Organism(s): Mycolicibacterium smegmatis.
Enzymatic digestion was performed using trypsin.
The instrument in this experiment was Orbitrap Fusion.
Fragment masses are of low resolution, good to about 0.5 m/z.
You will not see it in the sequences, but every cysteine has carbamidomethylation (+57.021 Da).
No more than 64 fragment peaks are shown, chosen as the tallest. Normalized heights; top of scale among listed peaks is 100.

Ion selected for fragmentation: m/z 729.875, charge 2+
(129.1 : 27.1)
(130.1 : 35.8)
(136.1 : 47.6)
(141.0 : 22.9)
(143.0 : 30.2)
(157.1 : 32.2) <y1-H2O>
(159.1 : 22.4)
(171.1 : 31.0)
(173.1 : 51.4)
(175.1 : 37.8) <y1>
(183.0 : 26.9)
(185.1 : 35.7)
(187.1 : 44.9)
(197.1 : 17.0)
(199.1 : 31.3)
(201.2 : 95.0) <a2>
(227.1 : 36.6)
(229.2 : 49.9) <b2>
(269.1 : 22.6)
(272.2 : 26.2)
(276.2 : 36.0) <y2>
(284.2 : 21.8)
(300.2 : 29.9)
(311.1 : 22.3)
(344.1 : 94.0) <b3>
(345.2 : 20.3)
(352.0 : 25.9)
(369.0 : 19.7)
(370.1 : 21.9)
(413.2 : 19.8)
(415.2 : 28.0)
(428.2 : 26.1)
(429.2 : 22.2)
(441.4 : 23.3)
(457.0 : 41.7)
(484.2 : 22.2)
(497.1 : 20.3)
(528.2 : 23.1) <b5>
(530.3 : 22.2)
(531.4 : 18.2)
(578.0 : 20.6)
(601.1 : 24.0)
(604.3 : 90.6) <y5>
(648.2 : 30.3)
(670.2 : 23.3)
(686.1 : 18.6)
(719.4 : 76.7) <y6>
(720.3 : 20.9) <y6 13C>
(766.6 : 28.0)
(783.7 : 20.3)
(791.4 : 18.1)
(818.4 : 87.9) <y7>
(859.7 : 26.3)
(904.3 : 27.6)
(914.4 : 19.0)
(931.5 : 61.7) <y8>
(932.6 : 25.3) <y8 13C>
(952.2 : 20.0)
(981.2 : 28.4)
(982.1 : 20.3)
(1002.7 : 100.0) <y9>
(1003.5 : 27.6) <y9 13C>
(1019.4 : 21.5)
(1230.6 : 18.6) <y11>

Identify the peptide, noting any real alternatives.
DLDIALVDAQETR
Assignment confidence: 0.99

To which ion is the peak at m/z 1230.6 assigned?
Assignment for m/z 1230.6: y11, i.e. the last 11 residues (DIALVDAQETR), charge 1+.

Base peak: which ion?
m/z 1002.7, ion y9, the last 9 residues (ALVDAQETR), charge 1+.

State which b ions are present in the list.
b2, b3 and b5.